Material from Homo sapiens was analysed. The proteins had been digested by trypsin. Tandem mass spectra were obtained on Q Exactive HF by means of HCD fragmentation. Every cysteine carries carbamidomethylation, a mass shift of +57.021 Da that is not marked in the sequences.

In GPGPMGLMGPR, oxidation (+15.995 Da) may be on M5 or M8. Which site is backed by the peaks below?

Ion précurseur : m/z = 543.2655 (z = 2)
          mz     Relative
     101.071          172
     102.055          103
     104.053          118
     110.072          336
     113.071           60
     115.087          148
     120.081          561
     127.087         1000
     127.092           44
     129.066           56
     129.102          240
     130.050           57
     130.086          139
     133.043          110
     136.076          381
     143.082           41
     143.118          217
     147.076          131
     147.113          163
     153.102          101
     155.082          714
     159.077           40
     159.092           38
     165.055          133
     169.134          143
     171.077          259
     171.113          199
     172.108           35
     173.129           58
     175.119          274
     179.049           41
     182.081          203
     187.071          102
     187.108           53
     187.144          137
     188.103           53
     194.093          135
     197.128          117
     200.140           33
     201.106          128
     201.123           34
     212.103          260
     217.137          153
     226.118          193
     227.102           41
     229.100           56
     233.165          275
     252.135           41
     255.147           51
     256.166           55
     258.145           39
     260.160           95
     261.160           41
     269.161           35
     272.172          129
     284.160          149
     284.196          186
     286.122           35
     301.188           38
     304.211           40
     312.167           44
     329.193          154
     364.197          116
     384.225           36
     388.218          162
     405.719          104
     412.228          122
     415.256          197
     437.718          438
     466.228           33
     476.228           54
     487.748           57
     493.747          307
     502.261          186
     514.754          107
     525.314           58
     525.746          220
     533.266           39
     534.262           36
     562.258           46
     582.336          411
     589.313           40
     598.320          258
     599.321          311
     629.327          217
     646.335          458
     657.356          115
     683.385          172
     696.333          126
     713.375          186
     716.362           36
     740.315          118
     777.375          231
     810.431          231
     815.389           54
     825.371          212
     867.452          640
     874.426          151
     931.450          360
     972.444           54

The site is M8, that is, GPGPMGLM(ox)GPR. It is M8, and not M5, that fits y(4)+ at 476.228, y(5)+ at 589.313 and y(6)+ at 646.335.

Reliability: 99%
Ion assignments: Imm-M at 104.053, a(2)+ at 127.087, b(2)+ at 155.082, y(1)+ at 175.119, b(3)-H2O+ at 194.093, b(3)+ at 212.103, int(PGP) at 252.135, y(2)-NH3+ at 255.147, y(2)+ at 272.172, int(GPM) at 286.122, y(3)-NH3+ at 312.167, y(3)+ at 329.193, y(8)-CH4SO++ at 405.719, y(4)-CH4SO+ at 412.228, y(8)++ at 437.718, y(9)++ at 466.228, y(4)+ at 476.228, y(10)++ at 514.754, y(5)-CH4SO+ at 525.314, precursor-H2O++ at 534.262, y(6)-CH4SO+ at 582.336, y(5)+ at 589.313, y(6)+ at 646.335, y(7)-CH4SO+ at 713.375, y(7)+ at 777.375, y(8)-CH4SO+ at 810.431, y(9)-CH4SO+ at 867.452, y(8)+ at 874.426, y(9)+ at 931.450